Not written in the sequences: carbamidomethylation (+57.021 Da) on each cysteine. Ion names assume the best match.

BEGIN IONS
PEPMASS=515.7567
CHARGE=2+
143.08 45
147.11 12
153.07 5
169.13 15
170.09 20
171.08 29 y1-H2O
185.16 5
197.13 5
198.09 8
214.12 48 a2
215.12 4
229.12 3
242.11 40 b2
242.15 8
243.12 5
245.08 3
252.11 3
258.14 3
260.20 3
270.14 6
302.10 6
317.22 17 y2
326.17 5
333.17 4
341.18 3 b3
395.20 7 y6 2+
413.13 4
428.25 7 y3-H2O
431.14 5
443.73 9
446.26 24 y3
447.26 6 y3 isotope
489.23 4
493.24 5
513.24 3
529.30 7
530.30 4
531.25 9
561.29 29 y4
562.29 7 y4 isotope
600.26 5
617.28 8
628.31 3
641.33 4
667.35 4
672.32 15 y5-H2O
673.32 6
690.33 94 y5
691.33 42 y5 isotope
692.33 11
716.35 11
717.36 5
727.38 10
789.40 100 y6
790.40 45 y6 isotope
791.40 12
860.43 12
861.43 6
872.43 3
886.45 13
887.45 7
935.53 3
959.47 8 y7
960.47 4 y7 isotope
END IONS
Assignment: AK[Acetyl]VEN[Deamidated]EQK[Acetyl]
How sure: 0.85
Other possibilities: [Acetyl]-AKVEN[Deamidated]EQK[Acetyl] (prob. 0.10)
Mods: acetylation on K2, deamidation on N5 and acetylation on K8; Elemental formula: C43H71N11O18; Monoisotopic mass: 1029.4979 Da; Bond coverage: 6 of 7

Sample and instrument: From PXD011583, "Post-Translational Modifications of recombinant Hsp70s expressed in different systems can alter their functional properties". Recorded for this sample: extract: in-gel trypsin digest. MS used: Q Exactive. Fragments were measured at unit resolution, so match them within 0.5 m/z.